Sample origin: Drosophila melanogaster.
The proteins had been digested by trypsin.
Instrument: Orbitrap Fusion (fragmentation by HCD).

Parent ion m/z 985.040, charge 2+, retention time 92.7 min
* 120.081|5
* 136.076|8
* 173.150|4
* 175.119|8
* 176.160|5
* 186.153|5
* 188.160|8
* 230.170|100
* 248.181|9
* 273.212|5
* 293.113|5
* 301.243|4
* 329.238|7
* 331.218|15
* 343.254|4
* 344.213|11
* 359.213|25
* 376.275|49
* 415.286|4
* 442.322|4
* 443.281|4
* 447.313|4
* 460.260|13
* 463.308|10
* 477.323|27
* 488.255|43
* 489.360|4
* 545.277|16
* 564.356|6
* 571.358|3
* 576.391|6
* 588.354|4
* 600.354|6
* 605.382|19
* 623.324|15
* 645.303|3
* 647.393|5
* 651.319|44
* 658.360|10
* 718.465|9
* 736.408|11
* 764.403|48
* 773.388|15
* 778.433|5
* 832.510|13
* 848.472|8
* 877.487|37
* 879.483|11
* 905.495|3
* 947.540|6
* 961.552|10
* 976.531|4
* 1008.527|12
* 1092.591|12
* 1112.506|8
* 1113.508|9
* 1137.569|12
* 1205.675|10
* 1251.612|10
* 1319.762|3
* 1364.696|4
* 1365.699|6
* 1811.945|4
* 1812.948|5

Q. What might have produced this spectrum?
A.
- (+229.16)-EEYLLMENLQTK(+229.16) (confidence 99%)

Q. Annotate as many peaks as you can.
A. 136.076 is imm(Y), 230.170 is tag ion, 293.113 is internal-EY, 331.218 is a1, 359.213 is b1, 376.275 is y1, 460.260 is a2, 477.323 is y2, 488.255 is b2, 588.354 is y3-NH3, 605.382 is y3, 623.324 is a3, 651.319 is b3, 718.465 is y4, 736.408 is a4, 764.403 is b4, 832.510 is y5, 877.487 is b5, 961.552 is y6, 976.531 is precursor-NH3++, 1008.527 is b6, 1092.591 is y7, 1137.569 is b7, 1205.675 is y8, 1251.612 is b8, 1364.696 is b9, 1365.699 is b9 13C